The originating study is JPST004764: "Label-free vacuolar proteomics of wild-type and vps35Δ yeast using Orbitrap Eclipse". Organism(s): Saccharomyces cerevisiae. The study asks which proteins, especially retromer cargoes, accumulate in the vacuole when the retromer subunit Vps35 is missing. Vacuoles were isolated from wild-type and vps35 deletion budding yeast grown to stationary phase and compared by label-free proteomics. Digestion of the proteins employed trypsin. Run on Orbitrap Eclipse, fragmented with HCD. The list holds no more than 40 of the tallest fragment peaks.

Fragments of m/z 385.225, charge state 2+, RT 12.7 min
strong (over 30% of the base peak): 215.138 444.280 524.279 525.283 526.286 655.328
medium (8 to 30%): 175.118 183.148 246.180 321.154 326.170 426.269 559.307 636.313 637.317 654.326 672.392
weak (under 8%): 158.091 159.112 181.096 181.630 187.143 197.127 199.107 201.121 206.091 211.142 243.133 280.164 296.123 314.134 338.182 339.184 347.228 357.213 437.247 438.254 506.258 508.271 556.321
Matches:
#1 PLDPTVK (99%)
Formula: C35H60N8O11; Monoisotopic mass: 768.4382 Da; Share of listed intensity explained: 26%; Bond coverage: 5 of 6; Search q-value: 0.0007; From protein: NADPH--cytochrome P450 reductase (NCP1, P16603); Measured neutral mass: 768.435 Da; Residues whose order the peaks leave open: V6-K7
Peaks accounted for:
a2 183.148
b2 211.142
y2 246.180
internal DPT-H2O 296.123
internal DPT 314.134
b3 326.170
y3 347.228
y4-H2O 426.269
y4 444.280
b5-H2O 506.258
y5 559.307
y6 672.392